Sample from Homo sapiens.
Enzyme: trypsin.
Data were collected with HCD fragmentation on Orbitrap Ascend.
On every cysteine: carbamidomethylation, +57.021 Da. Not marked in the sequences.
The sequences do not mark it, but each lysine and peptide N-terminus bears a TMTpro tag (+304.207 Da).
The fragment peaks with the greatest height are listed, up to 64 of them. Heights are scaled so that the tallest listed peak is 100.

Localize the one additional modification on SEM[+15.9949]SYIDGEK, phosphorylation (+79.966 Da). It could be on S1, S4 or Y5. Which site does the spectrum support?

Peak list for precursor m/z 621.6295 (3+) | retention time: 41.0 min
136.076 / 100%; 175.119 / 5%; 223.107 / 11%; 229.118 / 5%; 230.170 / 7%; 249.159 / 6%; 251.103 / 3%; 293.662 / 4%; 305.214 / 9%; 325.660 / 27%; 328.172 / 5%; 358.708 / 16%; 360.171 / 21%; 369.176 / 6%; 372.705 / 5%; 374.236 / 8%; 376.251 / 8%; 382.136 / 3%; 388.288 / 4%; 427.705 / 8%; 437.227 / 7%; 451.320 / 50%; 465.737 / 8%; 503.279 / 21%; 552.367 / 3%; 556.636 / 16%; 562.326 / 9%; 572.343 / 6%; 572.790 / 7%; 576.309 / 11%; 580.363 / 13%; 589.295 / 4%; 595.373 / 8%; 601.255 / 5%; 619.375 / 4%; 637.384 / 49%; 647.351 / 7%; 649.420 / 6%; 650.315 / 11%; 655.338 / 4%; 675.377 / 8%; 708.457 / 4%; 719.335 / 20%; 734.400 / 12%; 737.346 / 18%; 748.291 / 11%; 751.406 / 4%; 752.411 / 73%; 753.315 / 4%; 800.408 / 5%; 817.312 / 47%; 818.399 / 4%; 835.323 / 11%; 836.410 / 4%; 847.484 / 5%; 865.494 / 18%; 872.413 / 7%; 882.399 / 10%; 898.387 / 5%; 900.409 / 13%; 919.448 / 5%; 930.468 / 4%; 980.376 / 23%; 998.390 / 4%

The fragment evidence, b2 at 601.255 and b3 at 748.291, agrees with S1 but not with S4. The observation of b2 at 601.255, b3 at 748.291 and b4 at 835.323 is consistent with S1 and inconsistent with Y5. The residue carrying it is S1: S[+79.9663]EM[+15.9949]SYIDGEK.

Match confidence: 99%
Fragment matches: immonium Y (136.08); y4 (752.41); y1 (451.32); y3 (637.38); b4-18 (817.31); b5-18 (980.38); b2-98 (503.28); y5 (865.49); b4-98 (737.35); b5-98 (900.41); y2 (580.36); y4-18 (734.40); internal SY-28 (223.11); b3-98 (650.32); b3 (748.29); b4 (835.32); tag ion (305.21); b2 (601.26); y5-18 (847.48); internal ID (229.12); b5 (998.39); y3-18 (619.38); internal SY (251.10)